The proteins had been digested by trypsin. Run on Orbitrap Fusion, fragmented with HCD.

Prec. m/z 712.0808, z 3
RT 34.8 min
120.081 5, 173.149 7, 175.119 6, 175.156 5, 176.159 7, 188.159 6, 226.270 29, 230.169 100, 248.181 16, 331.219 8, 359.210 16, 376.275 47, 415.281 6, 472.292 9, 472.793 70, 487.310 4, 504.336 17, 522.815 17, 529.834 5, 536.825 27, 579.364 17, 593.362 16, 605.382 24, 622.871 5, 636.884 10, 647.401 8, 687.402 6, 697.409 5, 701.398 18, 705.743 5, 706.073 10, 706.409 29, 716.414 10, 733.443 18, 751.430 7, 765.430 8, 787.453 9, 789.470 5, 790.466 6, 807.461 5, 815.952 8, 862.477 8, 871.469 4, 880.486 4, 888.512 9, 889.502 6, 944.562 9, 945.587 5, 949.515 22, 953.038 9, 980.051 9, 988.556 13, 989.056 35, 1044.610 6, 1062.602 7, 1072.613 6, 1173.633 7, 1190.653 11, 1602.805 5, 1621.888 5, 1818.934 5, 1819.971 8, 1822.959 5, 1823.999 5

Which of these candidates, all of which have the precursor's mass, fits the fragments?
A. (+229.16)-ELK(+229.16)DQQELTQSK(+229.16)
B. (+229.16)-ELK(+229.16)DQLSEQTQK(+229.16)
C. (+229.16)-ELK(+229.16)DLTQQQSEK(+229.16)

B, sequence (+229.16)-ELK(+229.16)DQLSEQTQK(+229.16). Matched b and y ion counts: 9 for A, 19 for B and 7 for C.

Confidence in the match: secure
Matched peaks: 230.169 -> tag ion; 472.793 -> b4^2; 376.275 -> y1; 706.409 -> p-NH3^3; 536.825 -> b5^2; 605.382 -> y3; 949.515 -> y6; 733.443 -> y4; 701.398 -> b8^2; 504.336 -> y2; 593.362 -> b6^2; 359.210 -> b1; 1190.653 -> y8; 706.073 -> p-H2O^3; 716.414 -> y4-NH3; 636.884 -> b7^2; 472.292 -> b2; 888.512 -> y11^2; 331.219 -> a1; 765.430 -> b9^2; 862.477 -> y5; 815.952 -> b10^2; 1062.602 -> y7; 1173.633 -> y8-NH3; 415.281 -> b3^2; 871.469 -> b11-NH3^2; 487.310 -> y2-NH3